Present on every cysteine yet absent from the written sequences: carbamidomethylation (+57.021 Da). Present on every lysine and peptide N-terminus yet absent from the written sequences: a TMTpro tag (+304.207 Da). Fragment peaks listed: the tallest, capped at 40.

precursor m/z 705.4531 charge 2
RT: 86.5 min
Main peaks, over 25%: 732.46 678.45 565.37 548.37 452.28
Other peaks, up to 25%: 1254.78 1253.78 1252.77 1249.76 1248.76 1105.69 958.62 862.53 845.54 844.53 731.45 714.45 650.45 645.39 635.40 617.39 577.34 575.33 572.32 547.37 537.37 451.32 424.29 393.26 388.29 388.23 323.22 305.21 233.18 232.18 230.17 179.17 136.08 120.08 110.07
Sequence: FIIPSPK [confident, 99%]
Chemical formula: C56[13C]14H114N10[15N]4O15; Error: -1.6 ppm; Bonds covered: 6 of 6; From protein: Apolipoprotein B-100 (APOB, P04114); Taxon: Homo sapiens; Order taken from the database: none
Assignments: 732.46 y4+; 548.37 y2+; 565.37 b2+; 678.45 b3+; 452.28 b1+; 845.54 y5+; 305.21 whole tag; 424.29 a1+; 537.37 a2+; 635.40 y3+; 451.32 y1+; 650.45 a3+; 862.53 b5+; 714.45 y4-H2O+; 120.08 Imm-F; 958.62 y6+; 617.39 y3-H2O+; 844.53 b5-H2O+

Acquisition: Organism of origin: Homo sapiens. Digestion enzyme: trypsin. These are HCD spectra acquired on Orbitrap Exploris 480.